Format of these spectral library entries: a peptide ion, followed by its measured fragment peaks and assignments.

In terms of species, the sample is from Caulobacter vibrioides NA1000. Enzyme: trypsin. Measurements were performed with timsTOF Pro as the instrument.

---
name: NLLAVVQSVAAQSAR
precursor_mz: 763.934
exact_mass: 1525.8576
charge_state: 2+
mz_array: [200.139, 228.133, 257.159, 282.177, 284.194, 299.164, 314.226, 323.209, 341.218, 352.263, 355.265, 370.249, 371.134, 383.176, 395.226, 398.239, 412.256, 438.186, 444.215, 450.742, 453.287, 461.250, 466.295, 466.306, 483.331, 494.294, 497.301, 497.318, 510.242, 511.322, 512.339, 532.282, 566.386, 588.303, 593.314, 603.321, 603.386, 610.392, 650.374, 702.410, 703.376, 703.399, 737.446, 738.391, 740.316, 789.427, 790.441, 828.493, 874.968, 875.718, 900.468, 906.542, 907.454, 917.477, 963.526, 968.571, 1016.545, 1016.588, 1097.623, 1115.620, 1116.649, 1137.588, 1186.648, 1251.705]
intensity_array: [157, 135, 85, 49, 121, 75, 57, 54, 916, 65, 46, 113, 177, 43, 80, 191, 876, 56, 84, 75, 45, 141, 120, 118, 133, 129, 48, 57, 45, 483, 106, 233, 45, 44, 44, 674, 65, 392, 53, 52, 58, 80, 95, 50, 46, 334, 211, 46, 60, 77, 138, 46, 48, 999, 47, 65, 850, 45, 65, 373, 46, 46, 214, 46]
label: ["a2", "b2", null, null, "internal-LAV", null, null, "b3-H2O", "b3", null, null, null, null, null, "b4-NH3", "internal-AVVQ", "b4", null, "y4-NH3", null, null, "y4", null, null, "a5", "b5-NH3", null, null, null, "b5", null, "y5", null, null, null, "y6", null, "b6", "y13 2+", null, null, null, null, null, null, "y8", null, null, null, null, "y9-NH3", "b9-H2O", null, "y9", null, null, "y10", null, "y11-H2O", "y11", null, null, "y12", null]
Confidence: 0.99

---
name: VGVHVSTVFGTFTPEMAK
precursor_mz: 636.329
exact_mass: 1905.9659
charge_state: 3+
mz_array: [228.102, 326.691, 330.149, 346.140, 358.143, 365.232, 376.229, 393.222, 402.182, 405.979, 407.204, 443.242, 444.634, 463.772, 464.301, 475.215, 478.237, 482.238, 492.271, 492.292, 504.204, 528.801, 533.787, 535.746, 537.695, 541.568, 542.815, 552.487, 555.767, 565.279, 575.284, 605.165, 607.832, 608.320, 617.817, 624.665, 634.274, 649.340, 657.846, 662.362, 666.861, 676.329, 680.372, 686.318, 746.395, 759.400, 761.434, 763.250, 774.376, 775.654, 779.439, 782.838, 818.867, 823.396, 825.401, 826.101, 827.446, 853.363, 874.406, 928.531, 945.468, 965.508, 981.465, 983.537]
intensity_array: [286, 242, 157, 152, 672, 183, 286, 126, 136, 131, 265, 193, 237, 180, 139, 188, 149, 381, 196, 466, 162, 162, 201, 229, 180, 149, 160, 183, 149, 165, 999, 142, 188, 180, 237, 203, 201, 126, 157, 152, 126, 693, 572, 185, 126, 214, 234, 147, 136, 167, 360, 149, 185, 250, 139, 170, 265, 175, 149, 234, 152, 131, 618, 139]
label: [null, null, null, null, "internal-PEM", null, null, "b4", null, null, null, null, null, null, "a5", "internal-FTPE", "y4", "y9-H2O 2+", "b10 2+", "b5", null, null, "b11-H2O 2+", null, null, null, null, null, "y10-H2O 2+", null, "y5", null, null, null, null, null, null, null, "b13-H2O 2+", "b7-H2O", "b13 2+", "y6", "b7", null, null, null, "b8-H2O", null, null, null, "b8", null, null, "y7", null, null, null, null, null, null, null, "b10-H2O", "y9", "b10"]
Confidence: 0.99